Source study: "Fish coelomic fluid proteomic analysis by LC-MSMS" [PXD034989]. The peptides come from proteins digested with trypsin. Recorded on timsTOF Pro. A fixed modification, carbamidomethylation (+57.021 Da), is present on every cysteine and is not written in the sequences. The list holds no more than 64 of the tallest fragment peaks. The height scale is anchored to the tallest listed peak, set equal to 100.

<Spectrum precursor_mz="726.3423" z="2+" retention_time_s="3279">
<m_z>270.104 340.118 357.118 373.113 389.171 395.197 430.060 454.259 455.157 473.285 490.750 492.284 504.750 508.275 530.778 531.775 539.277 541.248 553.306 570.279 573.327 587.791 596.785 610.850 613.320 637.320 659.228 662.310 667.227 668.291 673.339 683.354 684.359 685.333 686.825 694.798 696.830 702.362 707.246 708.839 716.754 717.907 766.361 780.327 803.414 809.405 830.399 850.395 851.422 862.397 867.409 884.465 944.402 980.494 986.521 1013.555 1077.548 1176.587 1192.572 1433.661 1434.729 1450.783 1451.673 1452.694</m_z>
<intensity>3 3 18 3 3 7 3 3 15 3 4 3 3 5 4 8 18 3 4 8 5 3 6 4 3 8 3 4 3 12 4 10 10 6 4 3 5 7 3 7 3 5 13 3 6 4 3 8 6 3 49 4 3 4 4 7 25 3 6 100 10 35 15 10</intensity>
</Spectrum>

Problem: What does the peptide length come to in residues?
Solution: 12 residues in total.

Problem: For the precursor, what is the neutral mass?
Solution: Multiplying (m/z − 1.00728) by 2 gives a neutral mass of 1450.670 Da.

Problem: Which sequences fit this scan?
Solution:
1) QMDPLTEELM[Oxidation]TK, 0.99

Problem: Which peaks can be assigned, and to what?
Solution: {"y7": 867.41, "y9": 1077.55, "b3-H2O": 357.12, "y9(2+)": 539.28, "b4-NH3": 455.16, "precursor": 1451.67, "y6": 766.36, "int PLTEEL": 683.35, "int PLTEE": 570.28, "y5": 637.32, "y3": 395.20, "y6-CH4SO": 702.36, "y7-CH4SO": 803.41, "y10": 1192.57, "y10(2+)": 596.79, "y4": 508.28, "y11(2+)": 662.31, "y8": 980.49, "y8(2+)": 490.75, "b8": 944.40}

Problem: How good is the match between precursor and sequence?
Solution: A theoretical m/z of 726.3415 puts the error at +1.2 ppm.